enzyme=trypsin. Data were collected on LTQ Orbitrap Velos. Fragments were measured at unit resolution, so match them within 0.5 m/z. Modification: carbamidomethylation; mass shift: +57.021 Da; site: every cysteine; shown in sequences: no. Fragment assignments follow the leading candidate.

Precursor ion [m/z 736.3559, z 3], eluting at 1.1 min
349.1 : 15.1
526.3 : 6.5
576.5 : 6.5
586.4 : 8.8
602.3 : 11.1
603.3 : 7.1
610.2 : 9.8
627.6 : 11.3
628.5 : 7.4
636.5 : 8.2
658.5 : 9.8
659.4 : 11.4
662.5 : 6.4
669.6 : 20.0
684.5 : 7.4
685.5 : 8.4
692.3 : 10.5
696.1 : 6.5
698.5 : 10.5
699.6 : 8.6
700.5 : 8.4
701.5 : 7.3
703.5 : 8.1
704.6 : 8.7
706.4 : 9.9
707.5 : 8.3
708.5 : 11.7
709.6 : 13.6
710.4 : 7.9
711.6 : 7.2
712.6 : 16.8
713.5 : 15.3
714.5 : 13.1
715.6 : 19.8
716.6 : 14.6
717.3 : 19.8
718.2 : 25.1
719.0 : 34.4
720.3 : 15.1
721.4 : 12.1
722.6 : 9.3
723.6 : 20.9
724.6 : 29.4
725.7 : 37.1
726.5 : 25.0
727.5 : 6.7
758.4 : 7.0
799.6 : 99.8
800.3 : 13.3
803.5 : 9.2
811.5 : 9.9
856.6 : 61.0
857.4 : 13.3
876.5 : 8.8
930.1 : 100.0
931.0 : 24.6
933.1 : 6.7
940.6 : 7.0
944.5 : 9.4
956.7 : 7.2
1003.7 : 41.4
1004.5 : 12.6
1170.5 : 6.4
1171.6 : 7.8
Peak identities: b3 at 349.1, y6 at 602.3, b5 at 610.2, y12^2 at 658.5, y18^3 at 669.6, y7-17 at 684.5, y19^3 at 698.5, y13^2 at 715.6, b12^2 at 725.7, y8 at 758.4, y15^2 at 799.6, b14^2 at 803.5, y16^2 at 856.6, y17^2 at 930.1, y18^2 at 1003.7
Peptide call: NSFFNPANYEQHGVGLASVR, 99%
Backbone bonds with an ion: 9 of 19 | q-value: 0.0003 | Observed mass: 2206.046 Da